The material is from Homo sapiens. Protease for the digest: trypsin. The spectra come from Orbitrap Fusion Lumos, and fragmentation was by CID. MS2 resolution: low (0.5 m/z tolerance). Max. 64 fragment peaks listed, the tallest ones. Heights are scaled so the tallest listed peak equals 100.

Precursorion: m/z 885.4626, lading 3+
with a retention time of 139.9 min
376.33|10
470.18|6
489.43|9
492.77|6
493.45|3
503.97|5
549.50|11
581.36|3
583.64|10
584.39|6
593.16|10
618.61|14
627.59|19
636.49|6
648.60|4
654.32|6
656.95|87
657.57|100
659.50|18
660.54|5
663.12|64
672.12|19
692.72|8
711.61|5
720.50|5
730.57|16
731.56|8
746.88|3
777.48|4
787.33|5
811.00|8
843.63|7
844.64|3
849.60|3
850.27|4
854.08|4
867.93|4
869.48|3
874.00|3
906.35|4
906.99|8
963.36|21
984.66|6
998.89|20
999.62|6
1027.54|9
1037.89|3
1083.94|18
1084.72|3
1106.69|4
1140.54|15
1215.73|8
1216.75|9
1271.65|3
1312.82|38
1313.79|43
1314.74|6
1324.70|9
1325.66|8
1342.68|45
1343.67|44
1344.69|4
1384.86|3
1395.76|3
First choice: [+229.1629]-VDHGEGC[+57.0215]LSSAPPC[+57.0215]DIAGLLK[+229.1629]
Conf.: 0.99
Modified residues: a TMT 6/10/11-plex tag on the N-terminus, carbamidomethylation on C7, carbamidomethylation on C14 and a TMT 6/10/11-plex tag on K21; Chemical formula: C108[13C]8H190N28[15N]2O36S2; Theoretical neutral mass: 2653.3610 Da; Error: +1.9 ppm; Intensity explained: 64%; Bond coverage: 12 of 20; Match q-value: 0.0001; Precursor neutral mass: 2653.366 Da; Residues the ladder does not order: V1-H3, G4-C7, P13-D15, G18-L19
Marked peaks: {"y10^2": 656.95, "b11-H2O^2": 663.12, "b11": 1342.68, "b11+i": 1343.67, "y10": 1312.82, "b16^2": 963.36, "b17^2": 998.89, "b10-H2O^2": 627.59, "b11^2": 672.12, "b19^2": 1083.94, "y4": 659.50, "y5": 730.57, "b20^2": 1140.54, "b8^2": 549.50, "y1": 376.33, "b9^2": 593.16, "y2": 489.43, "b11-H2O": 1324.70, "y11^2": 692.72, "b11-H2O+i": 1325.66, "y9": 1215.73, "y5+i": 731.56, "y6": 843.63, "b7^2": 492.77, "b10^2": 636.49, "y4+i": 660.54, "b12^2": 720.50, "b15^2": 906.35, "y6+i": 844.64, "b3": 581.36, "b10": 1271.65}